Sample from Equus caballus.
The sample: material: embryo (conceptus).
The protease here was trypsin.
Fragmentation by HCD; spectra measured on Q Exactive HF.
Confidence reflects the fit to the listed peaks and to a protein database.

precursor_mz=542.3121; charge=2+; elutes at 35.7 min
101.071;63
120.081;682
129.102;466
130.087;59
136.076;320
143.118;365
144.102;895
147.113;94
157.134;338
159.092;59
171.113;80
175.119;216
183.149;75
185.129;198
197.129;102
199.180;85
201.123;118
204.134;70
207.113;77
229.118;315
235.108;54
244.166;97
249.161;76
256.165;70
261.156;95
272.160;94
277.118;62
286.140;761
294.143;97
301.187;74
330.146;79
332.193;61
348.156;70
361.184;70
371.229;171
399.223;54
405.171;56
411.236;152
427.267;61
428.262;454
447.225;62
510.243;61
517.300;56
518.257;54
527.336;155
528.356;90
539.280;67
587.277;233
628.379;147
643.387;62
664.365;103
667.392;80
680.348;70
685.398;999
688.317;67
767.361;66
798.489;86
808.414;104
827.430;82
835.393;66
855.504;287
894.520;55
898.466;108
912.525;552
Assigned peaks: 175.12 -> y1; 201.12 -> a2; 229.12 -> b2; 272.16 -> int(IGT); 286.14 -> b3; 371.23 -> a4; 399.22 -> b4; 411.24 -> y4-NH3; 428.26 -> y4; 539.28 -> b6-H2O; 628.38 -> y6; 667.39 -> y7-H2O; 685.40 -> y7; 798.49 -> y8; 855.50 -> y9
Best hit: IDGIGTVPVGR, firm, 99%
Molecular formula: C47H82N14O15
Calculated monoisotopic mass: 1082.6084 Da
Share of listed intensity explained: 36%
Backbone bonds with an ion: 6 of 10
Precursor neutral mass: 1082.610 Da
Likely interfering peptide: ALAYFEQLK [z=2] - 147.11 -> y1; 185.13 -> b2; 256.17 -> b3; 517.30 -> y4; 664.37 -> y5; 827.43 -> y6; 898.47 -> y7